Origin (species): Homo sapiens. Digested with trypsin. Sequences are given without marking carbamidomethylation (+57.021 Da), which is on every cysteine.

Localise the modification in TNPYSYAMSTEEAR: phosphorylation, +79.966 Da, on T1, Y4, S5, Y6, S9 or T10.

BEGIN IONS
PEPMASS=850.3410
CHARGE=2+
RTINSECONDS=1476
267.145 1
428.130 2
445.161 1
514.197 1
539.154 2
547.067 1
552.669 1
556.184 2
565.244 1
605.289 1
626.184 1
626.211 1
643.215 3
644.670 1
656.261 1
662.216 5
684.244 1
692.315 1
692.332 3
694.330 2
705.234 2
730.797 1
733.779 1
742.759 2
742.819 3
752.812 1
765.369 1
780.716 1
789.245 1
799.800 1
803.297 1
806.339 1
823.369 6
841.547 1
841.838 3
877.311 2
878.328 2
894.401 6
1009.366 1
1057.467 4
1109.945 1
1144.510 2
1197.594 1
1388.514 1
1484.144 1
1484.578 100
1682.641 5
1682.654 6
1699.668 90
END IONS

A fit to b4 at 556.184 and y10 at 1144.510 is obtained with Y4 and not with S5. Putting the modification on Y4 matches b4 at 556.184, b5 at 643.215 and y9 at 1057.467; putting it on Y6 does not. The observation of y13^2 at 799.800 and y12 at 1484.578 is consistent with Y4 and inconsistent with T1. Modified at Y4: TNPY(+79.97)SYAMSTEEAR.

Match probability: 99%
Fragment ions:
| m/z | ion |
|---|---|
| 605.289 | y5 |
| 692.315 | y6 |
| 823.369 | y7 |
| 894.401 | y8 |
| 1057.467 | y9 |
| 1144.510 | y10 |
| 1484.578 | y12 |
| 799.800 | y13^2 |
| 556.184 | b4 |
| 643.215 | b5 |
| 877.311 | b7 |
| 806.339 | y7-NH3 |
| 733.779 | y12-H2O^2 |
| 539.154 | b4-NH3 |
| 626.184 | b5-NH3 |
| 789.245 | b6-NH3 |
| 841.838 | parent-NH3^2 |
| 1699.668 | parent |